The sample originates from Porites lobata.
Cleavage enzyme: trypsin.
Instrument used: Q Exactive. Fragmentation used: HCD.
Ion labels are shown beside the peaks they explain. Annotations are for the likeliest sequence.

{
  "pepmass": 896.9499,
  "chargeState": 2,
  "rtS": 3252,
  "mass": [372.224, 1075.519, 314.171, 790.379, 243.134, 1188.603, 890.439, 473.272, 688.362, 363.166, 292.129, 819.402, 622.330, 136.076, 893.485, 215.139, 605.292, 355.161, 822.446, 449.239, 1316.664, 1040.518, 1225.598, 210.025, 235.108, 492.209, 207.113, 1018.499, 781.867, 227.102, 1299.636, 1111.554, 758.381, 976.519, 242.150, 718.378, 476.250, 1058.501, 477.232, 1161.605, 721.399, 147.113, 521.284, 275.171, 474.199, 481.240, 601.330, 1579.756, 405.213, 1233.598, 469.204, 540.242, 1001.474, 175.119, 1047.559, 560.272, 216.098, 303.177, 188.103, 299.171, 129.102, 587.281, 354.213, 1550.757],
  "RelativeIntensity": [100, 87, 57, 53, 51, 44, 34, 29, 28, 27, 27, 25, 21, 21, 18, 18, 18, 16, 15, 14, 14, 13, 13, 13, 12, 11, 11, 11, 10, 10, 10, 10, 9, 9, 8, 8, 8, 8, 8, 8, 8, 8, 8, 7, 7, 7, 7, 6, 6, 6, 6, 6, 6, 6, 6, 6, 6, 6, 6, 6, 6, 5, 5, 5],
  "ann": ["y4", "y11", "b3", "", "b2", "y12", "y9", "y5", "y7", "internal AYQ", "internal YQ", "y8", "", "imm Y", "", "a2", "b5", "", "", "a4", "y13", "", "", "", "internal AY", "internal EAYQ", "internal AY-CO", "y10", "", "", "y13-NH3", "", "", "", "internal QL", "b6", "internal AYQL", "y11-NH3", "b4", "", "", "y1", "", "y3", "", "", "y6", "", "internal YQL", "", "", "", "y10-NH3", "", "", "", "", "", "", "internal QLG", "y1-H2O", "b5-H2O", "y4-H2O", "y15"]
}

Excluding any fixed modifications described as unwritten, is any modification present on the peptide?
None to report.

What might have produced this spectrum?
IEAYQLGQAMSQTPGAK
Match confidence: 99%
Another precursor seems to contribute: NTPEQNAM[Oxidation]ATVTAFQR/2 at m/z 897.92, with 175.119 y1; 216.098 b2; 303.177 y2; 521.284 y4; 622.330 y5; 721.399 y6; 822.446 y7; 893.485 y8; 1040.518 y9; 1111.554 y10; 1225.598 y11; 1579.756 y14